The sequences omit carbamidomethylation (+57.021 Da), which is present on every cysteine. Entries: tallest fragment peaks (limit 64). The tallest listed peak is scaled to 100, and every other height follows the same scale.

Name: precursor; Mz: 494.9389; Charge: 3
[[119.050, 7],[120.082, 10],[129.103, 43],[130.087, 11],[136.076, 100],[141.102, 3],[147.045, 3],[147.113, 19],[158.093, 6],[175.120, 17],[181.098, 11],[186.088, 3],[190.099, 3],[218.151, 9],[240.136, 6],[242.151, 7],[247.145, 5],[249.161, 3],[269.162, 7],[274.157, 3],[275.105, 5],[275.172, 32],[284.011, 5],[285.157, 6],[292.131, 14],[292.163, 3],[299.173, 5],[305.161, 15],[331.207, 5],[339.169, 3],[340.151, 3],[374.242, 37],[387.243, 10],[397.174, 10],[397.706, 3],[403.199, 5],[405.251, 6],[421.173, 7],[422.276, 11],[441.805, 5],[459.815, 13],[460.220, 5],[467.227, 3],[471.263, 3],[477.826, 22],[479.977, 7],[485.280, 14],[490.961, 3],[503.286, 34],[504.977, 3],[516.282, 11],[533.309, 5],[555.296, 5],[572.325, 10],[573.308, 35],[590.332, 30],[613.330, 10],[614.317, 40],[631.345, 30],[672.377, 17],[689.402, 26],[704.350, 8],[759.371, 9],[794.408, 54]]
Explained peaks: 147.113 is y1 +K | 218.151 is y2 +A | 275.172 is y3 +G | 374.242 is y4 +V | 503.286 is y5 +E | 631.345 is y6 +Q | 794.408 is y7 +Y | 397.706 is y7²⁺ | 292.163 is b2 +KY | 405.251 is b3 +L | 533.309 is b4 +Q | 590.332 is b5 +G | 689.402 is b6 +V | 129.103 is y1-H2O | 130.087 is y1-NH3 | 613.330 is y6-H2O | 614.317 is y6-NH3 | 274.157 is b2-H2O | 387.243 is b3-H2O | 516.282 is b4-NH3 | 572.325 is b5-H2O | 573.308 is b5-NH3 | 672.377 is b6-NH3 | 158.093 is int. QG-CO | 186.088 is int. QG | 242.151 is int. LQ | 285.157 is int. QGV | 292.131 is int. YQ | 299.173 is int. LQG | 421.173 is int. YQE | 136.076 is Y immonium
Leading candidate: KYLQGVYQEVGAK, confident, 99%
Elemental formula: C68H107N17O20 | Monoisotopic mass: 1481.7878 Da | Intensity explained: 72% | Organism: Homo sapiens | Observed mass: 1481.795 Da | Order taken from the database: K1-Y2

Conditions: Origin (species): Homo sapiens. Fragmented using HCD.